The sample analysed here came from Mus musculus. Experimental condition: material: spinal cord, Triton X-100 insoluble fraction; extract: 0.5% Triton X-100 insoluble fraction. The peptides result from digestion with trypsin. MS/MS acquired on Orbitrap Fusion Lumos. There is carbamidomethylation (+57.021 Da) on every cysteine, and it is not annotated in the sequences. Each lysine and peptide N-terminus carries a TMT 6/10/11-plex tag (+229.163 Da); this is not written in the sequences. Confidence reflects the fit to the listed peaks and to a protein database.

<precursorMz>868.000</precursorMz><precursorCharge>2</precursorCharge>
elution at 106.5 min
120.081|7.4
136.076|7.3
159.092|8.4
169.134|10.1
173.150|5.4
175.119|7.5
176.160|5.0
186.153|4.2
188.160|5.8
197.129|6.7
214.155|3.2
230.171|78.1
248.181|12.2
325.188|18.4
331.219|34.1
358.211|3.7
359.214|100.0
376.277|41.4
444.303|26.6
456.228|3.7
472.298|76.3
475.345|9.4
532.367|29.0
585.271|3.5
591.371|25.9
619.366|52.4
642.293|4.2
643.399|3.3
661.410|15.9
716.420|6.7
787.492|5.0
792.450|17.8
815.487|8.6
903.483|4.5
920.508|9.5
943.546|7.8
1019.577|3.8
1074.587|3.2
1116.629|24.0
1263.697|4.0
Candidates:
#1 ELFPVQMEGVK [very strong]
Theoretical neutral mass: 1733.9792 Da
Matched intensity: 92%
Precursor neutral mass: 1733.985 Da
Order taken from the database: none
What each peak is:
- y1, 376.277
- y2, 475.345
- y3, 532.367
- y4, 661.410
- y5, 792.450
- y6, 920.508
- y7, 1019.577
- y8, 1116.629
- y9, 1263.697
- b1, 359.214
- b2, 472.298
- b3, 619.366
- b4, 716.420
- b5, 815.487
- b6, 943.546
- b7, 1074.587
- y4-H2O, 643.399
- y6-NH3, 903.483
- a1, 331.219
- a2, 444.303
- a3, 591.371
- a5, 787.492
- internal PV-CO, 169.134
- internal PV, 197.129
- internal PVQ, 325.188
- internal LFP, 358.211
- internal PVQM, 456.228
- internal PVQME, 585.271
- internal PVQMEG, 642.293
- F immonium, 120.081
- whole tag, 230.171